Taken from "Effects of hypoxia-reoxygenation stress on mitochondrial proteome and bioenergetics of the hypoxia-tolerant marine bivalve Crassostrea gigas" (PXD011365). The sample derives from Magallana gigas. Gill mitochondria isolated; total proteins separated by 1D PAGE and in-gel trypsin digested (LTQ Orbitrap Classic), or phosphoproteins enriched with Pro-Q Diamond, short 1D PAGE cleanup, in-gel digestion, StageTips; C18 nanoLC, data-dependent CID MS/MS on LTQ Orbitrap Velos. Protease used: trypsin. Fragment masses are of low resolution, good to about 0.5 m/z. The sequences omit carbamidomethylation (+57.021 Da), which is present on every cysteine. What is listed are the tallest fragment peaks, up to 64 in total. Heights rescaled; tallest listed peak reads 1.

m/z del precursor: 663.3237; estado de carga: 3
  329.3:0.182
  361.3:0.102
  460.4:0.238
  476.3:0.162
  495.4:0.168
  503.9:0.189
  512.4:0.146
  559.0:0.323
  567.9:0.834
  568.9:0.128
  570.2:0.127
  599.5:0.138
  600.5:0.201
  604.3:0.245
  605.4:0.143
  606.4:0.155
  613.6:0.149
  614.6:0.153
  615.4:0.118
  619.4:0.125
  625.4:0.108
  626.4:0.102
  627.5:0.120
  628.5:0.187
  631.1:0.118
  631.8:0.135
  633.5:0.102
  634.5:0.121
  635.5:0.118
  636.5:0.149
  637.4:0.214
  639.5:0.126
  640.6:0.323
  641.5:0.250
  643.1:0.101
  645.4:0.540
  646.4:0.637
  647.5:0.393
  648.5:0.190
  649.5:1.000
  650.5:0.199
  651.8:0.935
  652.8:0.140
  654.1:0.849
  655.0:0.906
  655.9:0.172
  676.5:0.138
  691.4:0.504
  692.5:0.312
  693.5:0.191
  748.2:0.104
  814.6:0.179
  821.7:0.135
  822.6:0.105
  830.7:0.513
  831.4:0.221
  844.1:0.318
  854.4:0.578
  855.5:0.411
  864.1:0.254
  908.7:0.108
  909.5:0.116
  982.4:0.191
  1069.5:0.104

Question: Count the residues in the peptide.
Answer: The peptide is 18 residues long.

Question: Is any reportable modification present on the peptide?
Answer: None to report.

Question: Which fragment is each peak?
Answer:
mz,ion
329.3,b3
361.3,y3
460.4,b9 2+
476.3,y4
503.9,b10 2+
559.0,b11-H2O 2+
567.9,b11 2+
599.5,y10 2+
604.3,y5
619.4,b6-H2O
637.4,b6
649.5,b12 2+
676.5,y12 2+ or b7-H2O
691.4,y6
814.6,b15 2+
830.7,y15 2+
854.4,y7
864.1,b16 2+
908.7,y16 2+
982.4,y8
1069.5,y9

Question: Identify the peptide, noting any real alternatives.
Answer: ATRPPNGPQSQYSQDVSR
Confidence: confident, 99%

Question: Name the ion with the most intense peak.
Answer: m/z 649.5 is identified as b12 2+, representing the first 12 residues (ATRPPNGPQSQY), charge 2+.